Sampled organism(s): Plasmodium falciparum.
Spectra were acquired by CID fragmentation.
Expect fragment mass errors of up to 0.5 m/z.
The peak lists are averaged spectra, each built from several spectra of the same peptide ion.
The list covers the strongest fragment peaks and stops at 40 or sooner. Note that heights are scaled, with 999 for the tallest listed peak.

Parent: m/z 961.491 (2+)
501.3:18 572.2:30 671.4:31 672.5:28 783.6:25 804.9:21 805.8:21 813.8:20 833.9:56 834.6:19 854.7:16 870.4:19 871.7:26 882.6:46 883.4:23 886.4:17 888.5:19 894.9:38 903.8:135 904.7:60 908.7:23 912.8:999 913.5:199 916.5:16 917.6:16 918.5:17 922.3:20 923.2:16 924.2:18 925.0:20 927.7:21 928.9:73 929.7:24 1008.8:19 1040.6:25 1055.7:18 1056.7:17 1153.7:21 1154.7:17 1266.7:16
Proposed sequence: SAGPQSQLLASVIAEKS(+79.97)R
Posterior probability: 75%
Close rivals: SAGPQSQLLAS(+79.97)VIAEKSR, 25%
The doubt is over which residue is modified.
Annotated peaks, assuming the first:
501.3 18 y_4-H3PO4
572.2 30 ?
671.4 31 ?
672.5 28 ?
783.6 25 y_6
804.9 21 ?
805.8 21 ?
813.8 20 ?
833.9 56 ?
834.6 19 ?
854.7 16 ?
870.4 19 ?
871.7 26 y_8-H3PO4
882.6 46 ?
883.4 23 ?
886.4 17 ?
888.5 19 ?
894.9 38 ?
903.8 135 ?
904.7 60 ?
908.7 23 ?
912.8 999 prec-H3PO4++
913.5 199 ?
916.5 16 ?
917.6 16 ?
918.5 17 ?
922.3 20 ?
923.2 16 ?
924.2 18 ?
925.0 20 ?
927.7 21 ?
928.9 73 ?
929.7 24 ?
1008.8 19 ?
1040.6 25 ?
1055.7 18 y_10-H3PO4
1056.7 17 ?
1153.7 21 y_10
1154.7 17 y_10 isotope
1266.7 16 ?